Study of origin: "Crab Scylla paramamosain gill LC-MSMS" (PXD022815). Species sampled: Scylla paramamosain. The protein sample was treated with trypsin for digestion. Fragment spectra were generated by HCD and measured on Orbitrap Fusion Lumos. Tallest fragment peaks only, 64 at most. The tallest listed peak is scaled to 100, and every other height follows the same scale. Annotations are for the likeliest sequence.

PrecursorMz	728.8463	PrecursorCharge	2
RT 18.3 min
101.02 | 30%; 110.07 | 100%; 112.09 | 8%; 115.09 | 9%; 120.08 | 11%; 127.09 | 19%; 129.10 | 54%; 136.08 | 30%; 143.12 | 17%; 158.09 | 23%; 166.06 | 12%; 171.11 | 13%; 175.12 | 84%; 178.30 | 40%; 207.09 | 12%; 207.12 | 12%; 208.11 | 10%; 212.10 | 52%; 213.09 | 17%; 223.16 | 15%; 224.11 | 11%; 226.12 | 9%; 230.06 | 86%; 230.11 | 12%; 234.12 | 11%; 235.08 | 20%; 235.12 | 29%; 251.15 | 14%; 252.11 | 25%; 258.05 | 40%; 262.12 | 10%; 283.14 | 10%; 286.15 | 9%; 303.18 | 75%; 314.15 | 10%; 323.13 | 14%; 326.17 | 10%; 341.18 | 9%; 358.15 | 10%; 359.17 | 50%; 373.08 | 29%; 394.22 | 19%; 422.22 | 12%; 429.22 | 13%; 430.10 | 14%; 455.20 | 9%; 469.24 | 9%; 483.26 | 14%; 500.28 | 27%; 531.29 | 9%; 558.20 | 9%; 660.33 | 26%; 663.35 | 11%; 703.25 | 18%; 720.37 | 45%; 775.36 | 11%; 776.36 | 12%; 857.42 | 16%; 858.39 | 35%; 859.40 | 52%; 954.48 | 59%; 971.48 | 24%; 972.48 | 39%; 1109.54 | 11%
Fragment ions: Imm-H at 110.07, Imm-R-NH3 at 112.09, a2 at 143.12, y1-NH3 at 158.09, b2 at 171.11, y1 at 175.12, y3-NH3 at 286.15, y3 at 303.18, a4 at 394.22, b4 at 422.22, y5 at 531.29, y6 at 660.33, y7 at 775.36, y8-CH4SO at 858.39, y9-CH4SO at 971.48
Rank 1: AVNHLM[Oxidation]DELDAGR
Match probability: 99%
Close rivals: none found
PTMs: oxidation on M6 | Molecular formula: C59H97N19O22S | Monoisotopic mass: 1455.6776 Da | Error: +0.3 ppm | Explained intensity: 30% | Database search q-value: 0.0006 | Measured neutral mass: 1455.678 Da | Termini: one end was not made by the enzyme | Order taken from the database: A1-V2, N3-H4, L5-M6, L9-D10, A11-G12